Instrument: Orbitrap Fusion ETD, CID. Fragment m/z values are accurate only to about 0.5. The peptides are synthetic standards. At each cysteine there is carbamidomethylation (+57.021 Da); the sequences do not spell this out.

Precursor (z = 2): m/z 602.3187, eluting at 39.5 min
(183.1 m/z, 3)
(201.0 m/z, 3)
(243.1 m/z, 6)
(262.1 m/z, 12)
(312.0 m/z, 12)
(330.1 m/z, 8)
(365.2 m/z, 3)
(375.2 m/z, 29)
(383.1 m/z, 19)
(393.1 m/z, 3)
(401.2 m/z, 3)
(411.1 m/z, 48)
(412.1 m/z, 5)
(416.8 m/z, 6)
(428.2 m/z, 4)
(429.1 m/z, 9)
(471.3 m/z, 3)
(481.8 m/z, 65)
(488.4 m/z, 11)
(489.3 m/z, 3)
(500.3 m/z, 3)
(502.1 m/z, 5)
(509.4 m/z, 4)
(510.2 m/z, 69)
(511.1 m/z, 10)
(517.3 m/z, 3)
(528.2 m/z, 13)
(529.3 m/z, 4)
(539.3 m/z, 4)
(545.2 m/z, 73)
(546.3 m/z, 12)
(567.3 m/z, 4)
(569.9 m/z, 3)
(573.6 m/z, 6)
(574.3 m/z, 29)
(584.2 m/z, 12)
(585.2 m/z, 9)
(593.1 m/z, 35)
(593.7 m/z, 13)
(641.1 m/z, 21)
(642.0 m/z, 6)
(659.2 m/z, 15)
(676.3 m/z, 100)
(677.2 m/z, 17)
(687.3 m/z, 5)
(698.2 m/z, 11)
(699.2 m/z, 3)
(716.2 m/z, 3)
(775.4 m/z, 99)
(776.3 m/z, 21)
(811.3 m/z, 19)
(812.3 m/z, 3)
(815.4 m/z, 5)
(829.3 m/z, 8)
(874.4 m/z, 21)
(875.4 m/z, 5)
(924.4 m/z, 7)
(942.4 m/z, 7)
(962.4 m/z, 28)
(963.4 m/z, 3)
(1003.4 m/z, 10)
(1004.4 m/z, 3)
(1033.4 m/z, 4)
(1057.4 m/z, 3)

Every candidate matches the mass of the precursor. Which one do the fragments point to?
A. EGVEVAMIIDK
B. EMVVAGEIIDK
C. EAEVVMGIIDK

(C)
Compare the matched b and y ions: 9 for A, 7 for B and 18 for C.

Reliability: almost certain, 99%
Interpreted peaks: 262.1 y2, 375.2 y3, 488.4 y4, 545.2 y5, 676.3 y6, 775.4 y7, 874.4 y8, 1003.4 y9, 201.0 b2, 330.1 b3, 429.1 b4, 528.2 b5, 659.2 b6, 716.2 b7, 829.3 b8, 942.4 b9, 183.1 b2-H2O, 312.0 b3-H2O, 411.1 b4-H2O, 510.2 b5-H2O, 641.1 b6-H2O, 698.2 b7-H2O, 811.3 b8-H2O, 924.4 b9-H2O, 401.2 a4, 500.3 a5, 593.1 precursor-H2O 2+, 489.3 y4 M+1, 511.1 b5-H2O M+1, 529.3 b5 M+1, 546.3 y5 M+1, 642.0 b6-H2O M+1, 677.2 y6 M+1, 699.2 b7-H2O M+1, 776.3 y7 M+1, 812.3 b8-H2O M+1, 875.4 y8 M+1, 1004.4 y9 M+1